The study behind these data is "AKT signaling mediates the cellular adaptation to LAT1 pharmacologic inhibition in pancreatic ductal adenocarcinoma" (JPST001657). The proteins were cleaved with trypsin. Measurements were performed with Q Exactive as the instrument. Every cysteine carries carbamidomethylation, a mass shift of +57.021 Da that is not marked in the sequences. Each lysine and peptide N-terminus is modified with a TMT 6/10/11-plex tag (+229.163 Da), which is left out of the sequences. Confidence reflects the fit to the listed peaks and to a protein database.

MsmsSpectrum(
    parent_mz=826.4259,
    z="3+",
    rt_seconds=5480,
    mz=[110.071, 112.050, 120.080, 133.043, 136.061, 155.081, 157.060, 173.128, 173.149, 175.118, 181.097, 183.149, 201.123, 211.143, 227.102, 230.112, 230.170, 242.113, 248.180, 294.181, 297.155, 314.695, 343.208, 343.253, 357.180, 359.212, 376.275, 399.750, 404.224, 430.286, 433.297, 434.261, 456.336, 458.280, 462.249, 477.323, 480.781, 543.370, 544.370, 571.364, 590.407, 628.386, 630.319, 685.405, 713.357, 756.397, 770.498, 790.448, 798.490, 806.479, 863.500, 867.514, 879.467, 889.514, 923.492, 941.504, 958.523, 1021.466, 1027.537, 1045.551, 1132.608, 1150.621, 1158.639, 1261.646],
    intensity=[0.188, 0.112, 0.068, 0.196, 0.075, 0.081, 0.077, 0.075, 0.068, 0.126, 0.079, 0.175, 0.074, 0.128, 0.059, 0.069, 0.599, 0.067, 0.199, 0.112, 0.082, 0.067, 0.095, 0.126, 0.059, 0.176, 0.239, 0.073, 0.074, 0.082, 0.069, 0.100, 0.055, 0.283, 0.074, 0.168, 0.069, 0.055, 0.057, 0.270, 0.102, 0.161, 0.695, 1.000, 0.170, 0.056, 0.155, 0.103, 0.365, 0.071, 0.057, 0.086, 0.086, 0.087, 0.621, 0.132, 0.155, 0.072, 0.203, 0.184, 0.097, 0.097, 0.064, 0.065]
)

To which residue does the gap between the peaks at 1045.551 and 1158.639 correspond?
Observed difference: 113.088. Matching residue: leucine or isoleucine (L/I). Residue mass: 113.084.

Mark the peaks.
175.118 = y1, 404.224 = y3, 630.319 = y5, 1021.466 = y8, 359.212 = b1, 458.280 = b2, 571.364 = b3, 628.386 = b4, 685.405 = b5, 798.490 = b6, 958.523 = b7, 1045.551 = b8, 1158.639 = b9, 713.357 = y6-H3PO4, 357.180 = y6-H3PO4²⁺, 923.492 = y8-H3PO4, 462.249 = y8-H3PO4²⁺, 1150.621 = y10-H3PO4, 1027.537 = b8-H2O, 430.286 = a2, 543.370 = a3, 770.498 = a6, 173.128 = SL-CO internal, 183.149 = IP-CO internal, 201.123 = SL internal, 211.143 = IP internal, 227.102 = PE internal, 230.112 = TQ internal, 133.043 = imm(C(cam)), 230.170 = intact tag

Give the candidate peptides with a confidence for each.
EVIGGLCSLANIPLT[Phospho]PETQR
Assignment confidence: 0.99

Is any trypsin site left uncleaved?
There are none.

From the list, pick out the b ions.
b1, b2, b3, b4, b5, b6, b7, b8 and b9.

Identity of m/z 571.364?
The ion b3 gives the peak at m/z 571.364; it corresponds to the first 3 residues (EVI), charge 1+.

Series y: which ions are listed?
y1, y3, y5 and y8.